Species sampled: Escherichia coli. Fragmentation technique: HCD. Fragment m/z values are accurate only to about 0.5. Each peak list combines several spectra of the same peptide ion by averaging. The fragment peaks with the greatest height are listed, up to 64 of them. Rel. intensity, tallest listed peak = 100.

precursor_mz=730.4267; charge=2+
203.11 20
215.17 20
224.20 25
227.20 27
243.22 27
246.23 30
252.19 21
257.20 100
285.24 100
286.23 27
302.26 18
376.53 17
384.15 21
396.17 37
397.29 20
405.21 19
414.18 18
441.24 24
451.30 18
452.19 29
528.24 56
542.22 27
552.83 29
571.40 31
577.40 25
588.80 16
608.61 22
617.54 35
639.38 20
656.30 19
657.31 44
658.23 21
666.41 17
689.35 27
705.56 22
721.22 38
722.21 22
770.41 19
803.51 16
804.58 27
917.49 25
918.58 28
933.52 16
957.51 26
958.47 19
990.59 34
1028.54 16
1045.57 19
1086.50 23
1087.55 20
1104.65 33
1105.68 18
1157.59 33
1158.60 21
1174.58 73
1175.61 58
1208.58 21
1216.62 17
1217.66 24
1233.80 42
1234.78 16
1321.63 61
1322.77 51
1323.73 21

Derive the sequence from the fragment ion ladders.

For precursor m/z 730.4267 and charge 2+: neutral mass 1458.839 Da.

y-ion ladder, read starting at the C-terminus, from H2O plus a proton (19.018):
y2 246.23: +227.21 = a gap that could be A + R, or K/Q + V, or L/I + N
y(n) 577.40: +331.17 = a gap (residues unknown)
y(n) 705.56: +128.16 = K/Q
y(n) 804.58: +99.02 = V
y(n) 933.52: +128.94 = E
y(n) 990.59: +57.07 = G
y(n) 1104.65: +114.06 = N
y(n) 1233.80: +129.15 = E
Mass difference, last y ion to MH+: 226.05 = a gap that could be E + P, or L/I + L/I

We read the b series from the N-terminus, starting from a proton (1.007):
b2 227.20: +226.19 = a gap that could be E + P, or L/I + L/I
b(n) 656.30: +429.10 = a gap (residues unknown)

Partial sequence: <gap 226.19>ENGEV(K/Q)<gap 331.17><gap 227.21>.

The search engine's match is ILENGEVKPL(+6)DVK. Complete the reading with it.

Gap 226.19 -> IL (226.168)
Gap 331.17 -> PL(+6)D (331.184)
Gap 227.21 -> VK (227.163)
The whole peptide comes to 1458.839 Da, against 1458.839 measured.

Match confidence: confident
Labelled peaks: b12++ 657.31; y11 1233.80; prec-H2O++ 721.22; y11++ 617.54; y9 990.59; y10 1104.65; y2 246.23; y10++ 552.83; b4-H2O 452.19; b2 227.20; y7 804.58; y5 577.40; y6 705.56; b6-NH3 639.38; b6 656.30; y10 isotope 1105.68; y8 933.52; y11 isotope 1234.78